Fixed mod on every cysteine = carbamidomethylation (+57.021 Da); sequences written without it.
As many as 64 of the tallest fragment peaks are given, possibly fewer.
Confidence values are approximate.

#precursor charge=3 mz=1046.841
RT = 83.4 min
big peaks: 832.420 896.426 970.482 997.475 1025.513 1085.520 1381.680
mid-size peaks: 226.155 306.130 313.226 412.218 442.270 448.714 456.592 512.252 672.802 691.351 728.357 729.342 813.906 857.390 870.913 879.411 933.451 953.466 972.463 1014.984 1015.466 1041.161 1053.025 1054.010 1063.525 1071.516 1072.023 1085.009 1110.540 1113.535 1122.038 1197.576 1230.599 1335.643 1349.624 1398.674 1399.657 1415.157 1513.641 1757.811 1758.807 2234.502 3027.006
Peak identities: 512.252 is y4 | 896.426 is y8 | 448.714 is y8 2+ | 997.475 is y9 | 1110.540 is y10 | 1197.576 is y11 | 1398.674 is y13 | 1757.811 is y16 | 879.411 is y16 2+ | 1085.009 is y20 2+ | 313.226 is b3 | 442.270 is b4 | 728.357 is b7 | 857.390 is b8 | 970.482 is b9 | 1381.680 is b13 | 691.351 is b13 2+ | 870.913 is b16 2+ | 1014.984 is b19 2+ | 1071.516 is b20 2+ | 1122.038 is b21 2+ | 832.420 is y8-CH4SO | 953.466 is b9-NH3 | 1113.535 is b21-NH3 2+ | 1041.161 is prec-NH3 3+ | 226.155 is PK internal | 412.218 is PKGE internal | 1072.023 is b20 2+ M+1 | 1085.520 is y20 2+ M+1 | 1758.807 is y16 M+1
Interpretation: KAIENGDEIPKGEPFDSNSITPGTEFM[Oxidation]AK (0.90)
Intensity explained: 70% | Bond coverage: 12 of 28 | Source protein: 5'-3' exoribonuclease 1 (XRN1, P22147) | Organism: Saccharomyces cerevisiae | Observed mass: 3137.501 Da | Residues whose order the peaks leave open: K1-I3, N5-D7, P10-E13, P14-D16, S17-N18, P22-E25, F26-K29

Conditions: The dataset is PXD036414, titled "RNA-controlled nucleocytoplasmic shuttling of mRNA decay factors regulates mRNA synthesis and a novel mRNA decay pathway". Taxonomy: Saccharomyces cerevisiae. Sample conditions: treatment: anti-FLAG pull-down (bait Xrn1-FLAG); extract: SDS-PAGE in-gel tryptic digest. For digestion, trypsin was used. For these measurements the instrument was Q Exactive and fragmentation was done by HCD.